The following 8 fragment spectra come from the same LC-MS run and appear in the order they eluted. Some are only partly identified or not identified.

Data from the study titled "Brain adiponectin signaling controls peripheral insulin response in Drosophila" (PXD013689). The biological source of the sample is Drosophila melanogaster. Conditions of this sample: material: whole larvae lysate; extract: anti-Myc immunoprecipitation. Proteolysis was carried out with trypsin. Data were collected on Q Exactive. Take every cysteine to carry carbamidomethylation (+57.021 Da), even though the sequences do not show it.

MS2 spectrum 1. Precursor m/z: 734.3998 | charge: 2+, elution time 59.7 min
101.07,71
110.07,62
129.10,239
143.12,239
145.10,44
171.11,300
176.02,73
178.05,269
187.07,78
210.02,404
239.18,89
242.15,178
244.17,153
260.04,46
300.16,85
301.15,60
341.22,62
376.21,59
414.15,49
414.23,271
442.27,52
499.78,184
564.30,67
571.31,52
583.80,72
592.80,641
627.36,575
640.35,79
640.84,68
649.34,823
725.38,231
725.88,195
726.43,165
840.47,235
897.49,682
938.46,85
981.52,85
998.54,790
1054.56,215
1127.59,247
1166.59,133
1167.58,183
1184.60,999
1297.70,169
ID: GLIGETGNVGRP(+15.99)GPK 0.70
Matched peaks: y1-H2O = 129.10, a2 = 143.12, b2 = 171.11, int GE = 187.07, y2 = 244.17, int IGE = 300.16, b4 = 341.22, y4 = 414.23, y10++ = 499.78, y11++ = 564.30, b6 = 571.31, y12-H2O++ = 583.80, y12++ = 592.80, y6 = 627.36, y13-H2O++ = 640.35, y13-NH3++ = 640.84, y13++ = 649.34, p-H2O++ = 725.38, p-NH3++ = 725.88, y7 = 726.43, y8 = 840.47, y9 = 897.49, y10-NH3 = 981.52, y10 = 998.54, b11 = 1054.56, y11 = 1127.59, y12-H2O = 1166.59, y12-NH3 = 1167.58, y12 = 1184.60, y13 = 1297.70

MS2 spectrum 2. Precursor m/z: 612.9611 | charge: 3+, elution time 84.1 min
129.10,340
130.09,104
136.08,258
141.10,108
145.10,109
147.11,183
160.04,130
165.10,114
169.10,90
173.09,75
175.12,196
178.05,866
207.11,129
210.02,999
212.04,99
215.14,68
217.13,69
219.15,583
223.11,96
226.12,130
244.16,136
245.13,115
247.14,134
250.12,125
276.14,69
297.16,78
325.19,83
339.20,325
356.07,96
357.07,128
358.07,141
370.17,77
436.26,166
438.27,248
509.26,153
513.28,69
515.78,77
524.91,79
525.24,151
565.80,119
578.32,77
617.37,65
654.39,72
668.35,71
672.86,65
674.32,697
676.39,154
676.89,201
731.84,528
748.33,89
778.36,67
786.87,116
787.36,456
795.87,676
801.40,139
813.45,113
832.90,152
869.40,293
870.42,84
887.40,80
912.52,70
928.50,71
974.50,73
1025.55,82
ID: VFQN(+0.98)GCLLNEESNRR 0.99
Mass error: +1.6 ppm | Backbone bonds with an ion: 7 of 14
Matched peaks: y1 = 175.12, a2 = 219.15, b2 = 247.14, y8++ = 509.26, y9++ = 565.80, y11++ = 674.32, y12++ = 731.84, y13-NH3++ = 787.36, y13++ = 795.87, y14++ = 869.40

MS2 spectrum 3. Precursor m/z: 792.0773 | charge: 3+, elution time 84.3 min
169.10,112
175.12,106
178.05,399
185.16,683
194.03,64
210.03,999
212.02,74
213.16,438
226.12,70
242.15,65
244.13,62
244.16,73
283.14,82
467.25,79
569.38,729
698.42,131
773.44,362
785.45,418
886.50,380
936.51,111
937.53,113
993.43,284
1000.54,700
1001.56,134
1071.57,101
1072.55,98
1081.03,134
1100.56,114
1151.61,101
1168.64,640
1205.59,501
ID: VIAENKYGQSDPANTSEPILAR as its M+1 isotope 0.90
Backbone bonds with an ion: 9 of 21
Matched peaks: int PA = 169.10, y1 = 175.12, a2 = 185.16, b2 = 213.16, int PAN = 283.14, y5 = 569.38, y6 = 698.42, y7 = 785.45, y8 = 886.50, y9 = 1000.54, y10 = 1071.57, b10-H2O = 1072.55, y20++ = 1081.03, y11-NH3 = 1151.61, y11 = 1168.64, b11 = 1205.59

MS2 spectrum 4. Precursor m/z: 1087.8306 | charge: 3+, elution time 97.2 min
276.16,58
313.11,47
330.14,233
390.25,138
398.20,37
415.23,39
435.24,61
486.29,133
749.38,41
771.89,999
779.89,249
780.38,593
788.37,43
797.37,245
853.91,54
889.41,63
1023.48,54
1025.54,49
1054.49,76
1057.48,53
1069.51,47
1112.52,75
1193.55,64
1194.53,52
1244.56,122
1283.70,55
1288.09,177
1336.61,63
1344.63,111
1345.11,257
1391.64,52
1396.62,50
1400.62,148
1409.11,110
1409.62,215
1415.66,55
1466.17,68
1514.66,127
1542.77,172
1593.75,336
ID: TNNLENSTYDLCQIPKDTESQSESDSKR as its M+2 isotope 0.50 or TNNLEN(+0.98)STYDLCQIPKDTESQSESDSKR as its M+1 isotope 0.30 or TNNLENSTYDLCQ(+0.98)IPKDTESQSESDSKR as its M+1 isotope 0.10
Matched peaks for the first candidate: b3-NH3 = 313.11, b3 = 330.14, y3 = 390.25, y14-H2O++ = 788.37, y14++ = 797.37, y15++ = 853.91, y9 = 1023.48, b18++ = 1054.49, y20++ = 1193.55, y23++ = 1344.63, y24-NH3++ = 1400.62, y24++ = 1409.11, y24++ isotope = 1409.62, y14 = 1593.75

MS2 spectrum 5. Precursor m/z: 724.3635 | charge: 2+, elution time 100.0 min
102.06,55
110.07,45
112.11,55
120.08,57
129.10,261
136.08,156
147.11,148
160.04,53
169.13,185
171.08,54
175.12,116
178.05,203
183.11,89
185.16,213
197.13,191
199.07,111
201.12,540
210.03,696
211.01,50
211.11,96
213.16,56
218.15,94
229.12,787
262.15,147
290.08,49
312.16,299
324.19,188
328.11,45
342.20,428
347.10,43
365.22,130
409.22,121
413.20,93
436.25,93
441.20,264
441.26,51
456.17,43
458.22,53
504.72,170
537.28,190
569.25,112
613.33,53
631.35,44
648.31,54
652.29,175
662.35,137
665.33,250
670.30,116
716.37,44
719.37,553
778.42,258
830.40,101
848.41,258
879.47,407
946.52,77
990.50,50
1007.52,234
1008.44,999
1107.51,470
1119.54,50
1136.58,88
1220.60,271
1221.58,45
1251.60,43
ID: (+26.02)-LGDEQTLQQFSR 0.85
Mass error: +1.5 ppm | Backbone bonds with an ion: 10 of 11
Matched peaks: immonium E = 102.06, a1 = 112.11, immonium F = 120.08, a2 = 169.13, y1 = 175.12, b2 = 197.13, y2 = 262.15, b3 = 312.16, y3 = 409.22, a4 = 413.20, b4 = 441.20, y4 = 537.28, b5 = 569.25, y5-NH3 = 648.31, b6-H2O = 652.29, y5 = 665.33, b6 = 670.30, y6 = 778.42, y7 = 879.47, y8-NH3 = 990.50, y8 = 1007.52, y9-NH3 = 1119.54, y9 = 1136.58, y10 = 1251.60

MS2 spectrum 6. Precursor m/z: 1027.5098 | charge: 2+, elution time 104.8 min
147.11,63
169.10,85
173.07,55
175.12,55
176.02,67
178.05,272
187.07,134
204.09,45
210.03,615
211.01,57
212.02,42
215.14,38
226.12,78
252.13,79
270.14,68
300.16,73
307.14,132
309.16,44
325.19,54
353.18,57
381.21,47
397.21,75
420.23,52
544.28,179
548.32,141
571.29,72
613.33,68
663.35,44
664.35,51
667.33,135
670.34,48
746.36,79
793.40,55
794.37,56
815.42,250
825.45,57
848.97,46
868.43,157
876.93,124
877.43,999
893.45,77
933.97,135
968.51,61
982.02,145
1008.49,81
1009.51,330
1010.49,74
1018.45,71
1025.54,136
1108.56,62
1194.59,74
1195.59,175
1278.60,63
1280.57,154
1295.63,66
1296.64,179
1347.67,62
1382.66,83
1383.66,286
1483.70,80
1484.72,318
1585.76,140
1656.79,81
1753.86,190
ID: GELPATTSTSVDVMDKLCK as its M+2 isotope 0.99
Backbone bonds with an ion: 14 of 18
Matched peaks: y1 = 147.11, b2 = 187.07, int PAT-H2O = 252.13, int PAT = 270.14, b3 = 300.16, y2 = 307.14, b4 = 397.21, y3 = 420.23, y4 = 548.32, y5 = 663.35, y5 isotope = 664.35, b7 = 670.34, y16++ = 876.93, y16++ isotope = 877.43, y7 = 893.45, y8 = 1008.49, y10 = 1194.59, y10 isotope = 1195.59, y11-NH3 = 1278.60, y11 = 1295.63, y11 isotope = 1296.64, y12 = 1382.66, y12 isotope = 1383.66, y13 = 1483.70

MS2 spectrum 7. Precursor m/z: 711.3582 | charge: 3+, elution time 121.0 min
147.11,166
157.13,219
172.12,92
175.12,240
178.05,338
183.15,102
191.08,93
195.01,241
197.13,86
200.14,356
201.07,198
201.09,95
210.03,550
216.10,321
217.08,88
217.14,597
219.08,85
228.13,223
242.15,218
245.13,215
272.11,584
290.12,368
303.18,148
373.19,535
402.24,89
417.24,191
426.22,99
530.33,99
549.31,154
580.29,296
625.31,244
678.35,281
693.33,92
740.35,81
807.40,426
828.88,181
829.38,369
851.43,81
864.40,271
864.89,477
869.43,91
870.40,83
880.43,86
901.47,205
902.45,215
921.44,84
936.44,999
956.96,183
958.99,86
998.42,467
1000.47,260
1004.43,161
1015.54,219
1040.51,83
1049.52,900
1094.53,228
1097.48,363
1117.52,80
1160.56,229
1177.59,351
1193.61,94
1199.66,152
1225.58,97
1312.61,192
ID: TNMEDDKVALLEN(+0.98)QLAQAK 0.75 or TNMEDDKVALLENQ(+0.98)LAQAK 0.10
Matched peaks for the first candidate: y1 = 147.11, y2-H2O = 200.14, b2 = 216.10, y4 = 417.24, y5 = 530.33, y8 = 902.45, y17++ = 958.99, b9 = 1004.43, y9 = 1015.54, b10 = 1117.52, y11 = 1199.66

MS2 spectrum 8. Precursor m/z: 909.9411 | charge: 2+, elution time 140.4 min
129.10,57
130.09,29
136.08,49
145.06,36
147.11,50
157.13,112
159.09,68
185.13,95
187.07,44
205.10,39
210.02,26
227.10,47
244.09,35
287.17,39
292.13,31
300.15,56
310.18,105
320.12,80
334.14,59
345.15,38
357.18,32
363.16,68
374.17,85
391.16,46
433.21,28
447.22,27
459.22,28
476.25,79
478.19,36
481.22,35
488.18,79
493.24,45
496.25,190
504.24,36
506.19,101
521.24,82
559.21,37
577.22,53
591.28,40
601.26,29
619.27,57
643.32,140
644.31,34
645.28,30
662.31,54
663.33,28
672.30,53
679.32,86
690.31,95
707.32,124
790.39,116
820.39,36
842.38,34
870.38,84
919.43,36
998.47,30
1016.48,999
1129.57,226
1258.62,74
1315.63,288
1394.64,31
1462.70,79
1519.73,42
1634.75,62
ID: LAN(+0.98)GFGEIPEFFWYK 0.99
Mass error: +0.6 ppm | Backbone bonds with an ion: 13 of 14
Matched peaks: y1-H2O = 129.10, y1-NH3 = 130.09, immonium Y = 136.08, y1 = 147.11, a2 = 157.13, immonium W = 159.09, b2 = 185.13, int AN(+0.98) = 187.07, int GF = 205.10, int PE = 227.10, int AN(+0.98)G = 244.09, b3 = 300.15, y2 = 310.18, int N(+0.98)GF = 320.12, int FGE = 334.14, b4 = 357.18, int PEF = 374.17, int FGEI = 447.22, a5 = 476.25, int FFW = 481.22, y3 = 496.25, b5 = 504.24, int PEFF = 521.24, y4 = 643.32, a7 = 662.31, b7-H2O = 672.30, b7 = 690.31, int PEFFW = 707.32, y5 = 790.39, int PEFFWY = 870.38, y6 = 919.43, y7-H2O = 998.47, y7 = 1016.48, y8 = 1129.57, y9 = 1258.62, y10 = 1315.63, y11 = 1462.70, y12 = 1519.73, y13 = 1634.75